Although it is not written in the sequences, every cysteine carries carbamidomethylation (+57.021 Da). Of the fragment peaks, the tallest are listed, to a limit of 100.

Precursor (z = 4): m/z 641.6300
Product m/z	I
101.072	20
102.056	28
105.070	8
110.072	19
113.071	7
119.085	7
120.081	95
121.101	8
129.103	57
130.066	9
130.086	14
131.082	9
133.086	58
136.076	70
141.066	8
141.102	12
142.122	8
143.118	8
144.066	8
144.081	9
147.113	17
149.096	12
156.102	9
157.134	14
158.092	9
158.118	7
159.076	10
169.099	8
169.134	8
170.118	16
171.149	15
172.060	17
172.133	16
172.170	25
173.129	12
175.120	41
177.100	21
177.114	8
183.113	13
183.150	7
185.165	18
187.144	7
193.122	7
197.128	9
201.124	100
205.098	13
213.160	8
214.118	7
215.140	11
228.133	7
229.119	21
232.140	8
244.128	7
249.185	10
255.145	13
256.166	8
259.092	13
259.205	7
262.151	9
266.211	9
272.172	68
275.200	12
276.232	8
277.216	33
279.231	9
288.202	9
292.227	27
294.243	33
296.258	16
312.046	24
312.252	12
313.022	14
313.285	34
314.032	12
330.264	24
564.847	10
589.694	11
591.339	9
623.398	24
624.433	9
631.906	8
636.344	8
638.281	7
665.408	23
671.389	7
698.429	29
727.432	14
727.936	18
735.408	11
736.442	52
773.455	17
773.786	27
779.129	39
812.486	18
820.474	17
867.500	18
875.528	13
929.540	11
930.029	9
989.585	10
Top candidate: DLQNVNITLRILFRPVASQLPR (0.90)
PTMs: none
Explained intensity: 31%
Protein: Prohibitin 1 (PHB1, P35232)
Protein's organism: Homo sapiens
Ions assigned:
m/z 101.072: Imm-Q
m/z 120.081: Imm-F
m/z 158.092: y1-17
m/z 175.120: y1
m/z 201.124: a2
m/z 229.119: b2
m/z 255.145: y2-17
m/z 272.172: y2
m/z 589.694: y15^3
m/z 665.408: y17^3
m/z 671.389: y6
m/z 698.429: y18^3
m/z 736.442: y19^3
m/z 779.129: y20^3
m/z 867.500: y8
m/z 875.528: y15-17^2

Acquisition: Sample from Homo sapiens. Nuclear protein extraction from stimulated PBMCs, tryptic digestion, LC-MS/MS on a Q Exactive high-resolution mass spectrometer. Experimental condition: material: peripheral blood mononuclear cells; treatment: inflammatory stimulation; extract: nuclear proteins; method: Q Exactive LC-MS/MS. Enzyme: trypsin. Dissociation method: HCD.